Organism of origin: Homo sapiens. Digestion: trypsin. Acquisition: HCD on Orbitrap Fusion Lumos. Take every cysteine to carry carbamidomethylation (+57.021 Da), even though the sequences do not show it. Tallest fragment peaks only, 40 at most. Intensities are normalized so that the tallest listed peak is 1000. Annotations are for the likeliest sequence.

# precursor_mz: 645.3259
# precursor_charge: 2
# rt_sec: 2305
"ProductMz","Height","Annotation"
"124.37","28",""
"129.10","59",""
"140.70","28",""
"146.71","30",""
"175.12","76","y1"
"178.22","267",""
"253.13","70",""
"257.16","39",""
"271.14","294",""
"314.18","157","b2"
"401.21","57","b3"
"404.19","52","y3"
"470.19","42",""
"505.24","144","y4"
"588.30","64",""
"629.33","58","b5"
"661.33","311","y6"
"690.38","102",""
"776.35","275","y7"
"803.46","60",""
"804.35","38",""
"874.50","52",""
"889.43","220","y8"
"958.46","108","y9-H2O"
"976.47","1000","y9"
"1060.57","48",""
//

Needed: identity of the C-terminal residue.
That is arginine (R).

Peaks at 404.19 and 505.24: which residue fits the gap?
Spacing 101.05 -> threonine (T), residue mass 101.05.

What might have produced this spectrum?
AK[+114.0429]SLDGVTNDR
Confidence: almost certain, 99%

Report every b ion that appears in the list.
b2, b3 and b5.

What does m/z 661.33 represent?
The ion observed at m/z 661.33 is y6. It represents the last 6 residues (GVTNDR), charge 1+.

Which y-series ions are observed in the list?
y1, y3, y4, y6, y7, y8 and y9.

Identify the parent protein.
7-dehydrocholesterol reductase (DHCR7, Q9UBM7), residues 12 to 22.